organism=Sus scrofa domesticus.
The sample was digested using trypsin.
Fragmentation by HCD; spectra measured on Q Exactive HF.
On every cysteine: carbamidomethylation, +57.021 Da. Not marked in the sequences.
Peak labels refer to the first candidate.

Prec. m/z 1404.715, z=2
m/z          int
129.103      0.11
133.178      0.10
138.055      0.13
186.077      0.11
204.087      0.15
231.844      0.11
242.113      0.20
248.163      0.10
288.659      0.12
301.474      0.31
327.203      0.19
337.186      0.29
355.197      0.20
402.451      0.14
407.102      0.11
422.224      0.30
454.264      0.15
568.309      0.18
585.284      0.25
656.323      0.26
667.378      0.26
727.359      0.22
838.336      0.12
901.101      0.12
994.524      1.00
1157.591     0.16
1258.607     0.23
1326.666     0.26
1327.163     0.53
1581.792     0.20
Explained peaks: 248.163 y_2, 422.224 y_4, 585.284 y_5, 656.323 y_6, 727.359 y_7, 994.524 y_10, 1157.591 y_11, 1258.607 y_12, 1581.792 y_15, 1326.666 y_26++, 129.103 a_2, 242.113 int(PGS), 327.203 int(IVN), 355.197 int(PGSI), 454.264 int(PGSIV), 568.309 int(PGSIVN), 1327.163 y_26++ isotope
Plausible peptides:
#1 GVPGSIVNVSSMVSHVTYPGLAAYSSTK	90%
PTMs: none | Matched intensity: 69% | Bond coverage: 10 of 27 | Protein match: Carbonyl reductase [NADPH] 2 (CBR2, Q29529) | Protein positions: 126-153 | Protein's organism: Sus scrofa | Observed mass: 2807.415 Da | Residues whose order the peaks leave open: G1-V2, P3-V13, S14-V16, P19-L21, T27-K28